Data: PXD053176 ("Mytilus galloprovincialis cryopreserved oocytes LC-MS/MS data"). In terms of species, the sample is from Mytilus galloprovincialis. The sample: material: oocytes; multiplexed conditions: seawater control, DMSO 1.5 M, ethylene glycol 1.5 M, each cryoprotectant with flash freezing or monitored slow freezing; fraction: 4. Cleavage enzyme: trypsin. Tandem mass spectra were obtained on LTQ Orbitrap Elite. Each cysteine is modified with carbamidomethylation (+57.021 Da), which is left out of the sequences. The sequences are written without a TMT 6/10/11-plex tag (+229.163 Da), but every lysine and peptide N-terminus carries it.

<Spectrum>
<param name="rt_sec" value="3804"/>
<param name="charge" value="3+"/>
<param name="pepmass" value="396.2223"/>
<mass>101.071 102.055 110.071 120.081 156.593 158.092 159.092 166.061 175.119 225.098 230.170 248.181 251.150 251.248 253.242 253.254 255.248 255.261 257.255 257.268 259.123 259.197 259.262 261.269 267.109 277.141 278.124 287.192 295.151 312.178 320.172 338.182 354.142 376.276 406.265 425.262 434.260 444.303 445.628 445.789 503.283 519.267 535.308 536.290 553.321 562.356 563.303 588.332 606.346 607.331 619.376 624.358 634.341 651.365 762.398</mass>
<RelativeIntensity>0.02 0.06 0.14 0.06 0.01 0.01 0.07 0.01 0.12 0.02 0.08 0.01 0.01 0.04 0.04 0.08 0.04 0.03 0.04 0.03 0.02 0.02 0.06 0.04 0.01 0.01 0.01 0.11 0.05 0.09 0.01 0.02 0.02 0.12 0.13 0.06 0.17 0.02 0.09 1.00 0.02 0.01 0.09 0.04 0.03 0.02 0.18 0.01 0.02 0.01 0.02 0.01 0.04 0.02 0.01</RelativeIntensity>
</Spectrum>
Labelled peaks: {"101.07": "imm. Q", "102.06": "imm. E", "110.07": "imm. H", "120.08": "imm. F", "156.59": "y2++", "158.09": "y1-NH3+", "175.12": "y1+", "230.17": "whole tag", "259.20": "a1+", "287.19": "b1+", "295.15": "y2-NH3+", "312.18": "y2+", "406.27": "a2+", "425.26": "y3+", "434.26": "b2+", "535.31": "a3+", "536.29": "y4-NH3+", "553.32": "y4+", "563.30": "b3+", "606.35": "a4+", "607.33": "y5-NH3+", "624.36": "y5+", "634.34": "b4+", "762.40": "b5+"}
Ranked matches:
  GFEAQIHR (99%)
Modifications: only the fixed ones
Formula: C50[13C]4H84N15[15N]O14
Calculated mass: 1185.6457 Da
Error: -0.6 ppm
Share of listed intensity explained: 44%
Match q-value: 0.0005
From protein: Dynein heavy chain, axonemal (MGAL_10B085544, A0A8B6FT09)
Protein positions: 3518-3525
Neutral mass: 1185.645 Da
Order not fixed by the main ion series: none